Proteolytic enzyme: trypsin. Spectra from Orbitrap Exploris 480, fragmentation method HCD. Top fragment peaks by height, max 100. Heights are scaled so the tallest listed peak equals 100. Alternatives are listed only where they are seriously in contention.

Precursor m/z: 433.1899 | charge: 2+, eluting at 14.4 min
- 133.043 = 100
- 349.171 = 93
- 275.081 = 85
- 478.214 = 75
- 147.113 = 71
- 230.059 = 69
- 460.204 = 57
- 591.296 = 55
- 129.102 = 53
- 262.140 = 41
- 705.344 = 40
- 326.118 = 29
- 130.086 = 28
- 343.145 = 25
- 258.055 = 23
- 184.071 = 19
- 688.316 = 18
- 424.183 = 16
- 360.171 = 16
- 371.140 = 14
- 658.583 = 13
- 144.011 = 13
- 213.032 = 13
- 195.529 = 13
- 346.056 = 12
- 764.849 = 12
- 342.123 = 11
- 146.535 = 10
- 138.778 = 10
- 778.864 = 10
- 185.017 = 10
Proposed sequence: C[Carbamidomethyl]NIESDK (confident)
Modifications: carbamidomethylation on C1; Molecular formula: C33H56N10O15S; Monoisotopic mass: 864.3647 Da; Error: +0.6 ppm; Explained intensity: 75%; Bond coverage: 6 of 6; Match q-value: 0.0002; Measured neutral mass: 864.365 Da
What each peak is:
147.113: y1
262.140: y2
349.171: y3
478.214: y4
591.296: y5
705.344: y6
275.081: b2
129.102: y1-H2O
130.086: y1-NH3
460.204: y4-H2O
688.316: y6-NH3
258.055: b2-NH3
371.140: b3-NH3
133.043: a1
360.171: a3
424.183: parent-H2O²⁺